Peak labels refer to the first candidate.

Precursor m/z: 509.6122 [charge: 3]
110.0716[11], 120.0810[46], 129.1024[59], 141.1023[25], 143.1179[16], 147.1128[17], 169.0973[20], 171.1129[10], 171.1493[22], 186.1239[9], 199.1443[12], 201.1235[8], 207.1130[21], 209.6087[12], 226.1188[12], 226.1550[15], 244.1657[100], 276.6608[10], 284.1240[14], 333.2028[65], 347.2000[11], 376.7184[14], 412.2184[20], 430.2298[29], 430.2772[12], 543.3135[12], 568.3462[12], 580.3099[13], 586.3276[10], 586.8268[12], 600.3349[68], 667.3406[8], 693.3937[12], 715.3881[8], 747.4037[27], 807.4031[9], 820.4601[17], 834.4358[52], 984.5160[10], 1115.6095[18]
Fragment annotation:
147.1128 → y1
244.1657 → y2
430.2298 → y4
543.3135 → y5
600.3349 → y6
747.4037 → y7
834.4358 → y8
1115.6095 → y11
715.3881 → y14 2+
169.0973 → b2
284.1240 → b3
412.2184 → b4
580.3099 → b6
693.3937 → b7
347.2000 → b7 2+
984.5160 → b10
129.1024 → y1-H2O
226.1550 → y2-H2O
141.1023 → a2
143.1179 → internal-GI-CO
171.1129 → internal-GI
201.1235 → internal-IS
120.0810 → imm. F
Best hit: PADKPAISFGIGEPK
ID confidence: 99%
Runners-up: n/a
Mods: none
Elemental formula: C70H111N17O21
Calculated monoisotopic mass: 1525.8140 Da
Explained intensity: 70%
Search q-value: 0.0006
Species: Cupriavidus necator

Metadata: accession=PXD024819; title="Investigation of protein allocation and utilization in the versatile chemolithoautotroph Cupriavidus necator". The material is from Cupriavidus necator H16. Sample conditions: strain: H16 (DSM 428); genome: GCA_000009285.2; material: whole cells; setting: chemostat steady state; medium: minimal medium, ammonium limitation (fructose carbon source); dilution rate: 0.20 per hour. The peptides come from proteins digested with trypsin. Acquired on Q Exactive HF with HCD.